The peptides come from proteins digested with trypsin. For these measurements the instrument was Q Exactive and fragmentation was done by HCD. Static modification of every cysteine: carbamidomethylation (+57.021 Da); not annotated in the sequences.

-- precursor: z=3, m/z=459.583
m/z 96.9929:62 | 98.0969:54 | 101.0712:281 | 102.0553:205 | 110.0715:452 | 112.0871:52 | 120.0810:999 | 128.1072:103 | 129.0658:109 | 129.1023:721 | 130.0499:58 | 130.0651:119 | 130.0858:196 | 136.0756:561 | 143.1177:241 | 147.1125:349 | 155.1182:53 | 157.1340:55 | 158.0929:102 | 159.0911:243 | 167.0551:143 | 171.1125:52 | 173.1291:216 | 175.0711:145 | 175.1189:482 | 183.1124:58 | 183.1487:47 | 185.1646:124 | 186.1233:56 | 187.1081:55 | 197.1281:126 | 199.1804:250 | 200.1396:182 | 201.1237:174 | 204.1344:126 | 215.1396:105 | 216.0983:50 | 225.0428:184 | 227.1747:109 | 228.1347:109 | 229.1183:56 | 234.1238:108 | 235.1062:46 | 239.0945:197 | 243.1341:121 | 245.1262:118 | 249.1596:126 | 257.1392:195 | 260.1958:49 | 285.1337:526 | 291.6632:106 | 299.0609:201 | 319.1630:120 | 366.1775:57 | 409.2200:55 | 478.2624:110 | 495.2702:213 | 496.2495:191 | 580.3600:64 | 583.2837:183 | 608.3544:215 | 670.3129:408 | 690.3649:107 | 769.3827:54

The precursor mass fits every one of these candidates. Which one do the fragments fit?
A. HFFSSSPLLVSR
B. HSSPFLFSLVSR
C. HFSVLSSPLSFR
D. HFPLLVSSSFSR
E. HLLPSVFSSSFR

The answer is D, HFPLLVSSSFSR.

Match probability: 0.99
Fragment assignments:
imm(F): 120.0810
b2: 285.1337
y1: 175.1189
imm(H): 110.0715
y6: 670.3129
b5: 608.3544
b4: 495.2702
a2: 257.1392
y4: 496.2495
y5: 583.2837
y2-NH3: 245.1262
y1-NH3: 158.0929
a5: 580.3600
y3: 409.2200
y7: 769.3827
imm(R-NH3): 112.0871